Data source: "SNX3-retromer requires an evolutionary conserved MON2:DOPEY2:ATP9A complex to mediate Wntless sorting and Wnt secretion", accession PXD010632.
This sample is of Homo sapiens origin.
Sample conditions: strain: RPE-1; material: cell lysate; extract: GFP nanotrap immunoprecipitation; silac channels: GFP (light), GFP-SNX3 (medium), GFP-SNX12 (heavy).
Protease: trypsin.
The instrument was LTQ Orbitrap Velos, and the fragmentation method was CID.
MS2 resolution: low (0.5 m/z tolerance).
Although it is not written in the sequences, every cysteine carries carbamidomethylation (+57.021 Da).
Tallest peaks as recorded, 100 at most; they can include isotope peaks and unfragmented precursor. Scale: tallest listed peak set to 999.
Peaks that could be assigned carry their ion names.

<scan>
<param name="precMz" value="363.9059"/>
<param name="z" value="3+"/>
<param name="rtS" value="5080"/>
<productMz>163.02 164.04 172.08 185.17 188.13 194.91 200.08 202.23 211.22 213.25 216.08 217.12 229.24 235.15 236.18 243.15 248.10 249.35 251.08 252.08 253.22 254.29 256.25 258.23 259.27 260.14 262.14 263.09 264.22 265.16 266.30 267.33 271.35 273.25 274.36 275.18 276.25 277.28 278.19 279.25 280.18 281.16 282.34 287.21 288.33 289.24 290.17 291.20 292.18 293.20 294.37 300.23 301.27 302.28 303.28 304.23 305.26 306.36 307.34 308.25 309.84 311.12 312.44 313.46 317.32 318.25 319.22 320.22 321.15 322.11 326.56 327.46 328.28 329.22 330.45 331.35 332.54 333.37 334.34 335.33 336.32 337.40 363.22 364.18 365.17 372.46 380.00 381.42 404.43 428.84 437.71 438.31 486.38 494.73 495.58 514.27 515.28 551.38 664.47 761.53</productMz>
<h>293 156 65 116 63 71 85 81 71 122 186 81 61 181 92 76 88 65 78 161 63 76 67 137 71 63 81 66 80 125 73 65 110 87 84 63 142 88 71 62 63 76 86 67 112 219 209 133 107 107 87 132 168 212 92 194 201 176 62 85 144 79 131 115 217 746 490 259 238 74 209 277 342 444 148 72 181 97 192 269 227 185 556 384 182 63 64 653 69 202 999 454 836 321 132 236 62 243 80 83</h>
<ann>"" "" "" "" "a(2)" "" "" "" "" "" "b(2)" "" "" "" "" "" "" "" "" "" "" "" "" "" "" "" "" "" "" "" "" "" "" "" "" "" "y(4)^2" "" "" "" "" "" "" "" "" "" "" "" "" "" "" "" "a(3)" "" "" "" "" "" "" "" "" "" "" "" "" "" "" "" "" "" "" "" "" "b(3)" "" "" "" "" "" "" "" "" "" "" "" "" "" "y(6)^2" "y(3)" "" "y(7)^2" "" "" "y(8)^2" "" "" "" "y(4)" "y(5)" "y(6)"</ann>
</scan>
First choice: TNLPIFK[Label:13C(6)15N(2)]LK[Label:13C(6)15N(2)]
P(correct): 98%
Other possibilities: -
PTMs: a heavy SILAC label on K7 and a heavy SILAC label on K9; Calculated mass: 1088.6929 Da; Precursor mass error: +2.8 ppm; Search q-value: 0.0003; Precursor neutral mass: 1088.696 Da; Order not fixed by the main ion series: K7-K9